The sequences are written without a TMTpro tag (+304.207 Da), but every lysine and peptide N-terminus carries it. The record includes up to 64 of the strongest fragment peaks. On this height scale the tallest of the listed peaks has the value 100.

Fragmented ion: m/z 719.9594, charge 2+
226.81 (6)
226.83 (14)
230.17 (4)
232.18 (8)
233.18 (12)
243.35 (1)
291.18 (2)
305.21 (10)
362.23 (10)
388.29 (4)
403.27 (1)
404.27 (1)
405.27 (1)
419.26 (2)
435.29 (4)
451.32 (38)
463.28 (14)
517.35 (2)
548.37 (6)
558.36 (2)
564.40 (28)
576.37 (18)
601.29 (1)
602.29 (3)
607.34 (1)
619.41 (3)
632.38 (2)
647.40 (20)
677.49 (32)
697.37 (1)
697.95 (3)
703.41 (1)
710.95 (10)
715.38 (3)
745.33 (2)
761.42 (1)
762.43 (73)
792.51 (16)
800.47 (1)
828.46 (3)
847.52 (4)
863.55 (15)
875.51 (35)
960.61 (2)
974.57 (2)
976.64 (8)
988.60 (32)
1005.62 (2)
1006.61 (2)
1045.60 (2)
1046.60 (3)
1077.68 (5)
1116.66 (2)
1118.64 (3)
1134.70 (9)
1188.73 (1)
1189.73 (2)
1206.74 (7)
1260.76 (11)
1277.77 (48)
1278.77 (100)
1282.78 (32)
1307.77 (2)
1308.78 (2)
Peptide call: GTLADILK [0.99]
Formula: C53[13C]14H117N11[15N]4O18; Calculated mass: 1437.9052 Da; Matched intensity: 55%; Cleavages seen: 7 of 7; Measured neutral mass: 1437.904 Da
Interpreted peaks: b5 at 762.43 | y1 at 451.32 | b6 at 875.51 | y3 at 677.49 | b7 at 988.60 | y2 at 564.40 | b4 at 647.40 | b3 at 576.37 | y4 at 792.51 | y5 at 863.55 | b2 at 463.28 | intact tag at 305.21 | b1 at 362.23 | prec-H2O++ at 710.95 | y6 at 976.64 | a3 at 548.37 | y7 at 1077.68 | a6 at 847.52 | a2 at 435.29 | a4 at 619.41 | a7 at 960.61 | b3-H2O at 558.36

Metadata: Proteins were digested with trypsin. Tandem mass spectra were obtained on Orbitrap Fusion Lumos.